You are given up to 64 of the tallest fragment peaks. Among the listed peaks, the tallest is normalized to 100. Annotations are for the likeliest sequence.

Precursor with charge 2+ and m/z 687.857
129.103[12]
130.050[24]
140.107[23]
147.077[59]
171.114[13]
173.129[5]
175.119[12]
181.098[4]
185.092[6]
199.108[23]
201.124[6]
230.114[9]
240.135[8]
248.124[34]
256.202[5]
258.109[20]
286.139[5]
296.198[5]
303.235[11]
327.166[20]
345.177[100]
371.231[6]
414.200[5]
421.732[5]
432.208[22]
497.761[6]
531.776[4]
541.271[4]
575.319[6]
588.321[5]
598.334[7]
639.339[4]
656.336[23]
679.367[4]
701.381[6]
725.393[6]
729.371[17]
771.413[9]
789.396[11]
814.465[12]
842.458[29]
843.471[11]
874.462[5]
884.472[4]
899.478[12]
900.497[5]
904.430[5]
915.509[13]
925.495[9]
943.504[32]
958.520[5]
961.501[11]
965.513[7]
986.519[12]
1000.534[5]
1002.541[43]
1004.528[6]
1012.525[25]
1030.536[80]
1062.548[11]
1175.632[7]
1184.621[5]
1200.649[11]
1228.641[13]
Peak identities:
y1	147.077
y2	248.124
y3	345.177
y4	432.208
b4	598.334
b5	729.371
b6	842.458
b6^2	421.732
b7	943.504
b8	1030.536
b10	1228.641
y1-NH3	130.050
y2-H2O	230.114
y3-H2O	327.166
y4-H2O	414.200
b7-H2O	925.495
b8-H2O	1012.525
a5	701.381
a6	814.465
a7	915.509
a8	1002.541
a10	1200.649
internal PT-CO	171.114
internal PT-H2O	181.098
internal SP	185.092
internal PT	199.108
internal EQ	258.109
internal TSP	286.139
Potential peptides:
* K(+56.03)REQMLTSPTQ, high
Modified residues: propionylation on K1
Chemical formula: C57H99N17O20S
Calculated monoisotopic mass: 1373.6973 Da
Intensity explained: 69%
Bond coverage: 7 of 10
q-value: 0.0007
Source protein: Acylglycerol kinase, mitochondrial (AGK, Q53H12)
Residues: 412-422
Measured neutral mass: 1373.699 Da
Residues whose order the peaks leave open: K1-Q4

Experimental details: Organism of origin: Homo sapiens. Sample details: strain: U2OS; material: cells (histone gel bands from total extract). Protease for the digest: trypsin. The instrument in this experiment was Q Exactive HF; ions were fragmented by HCD.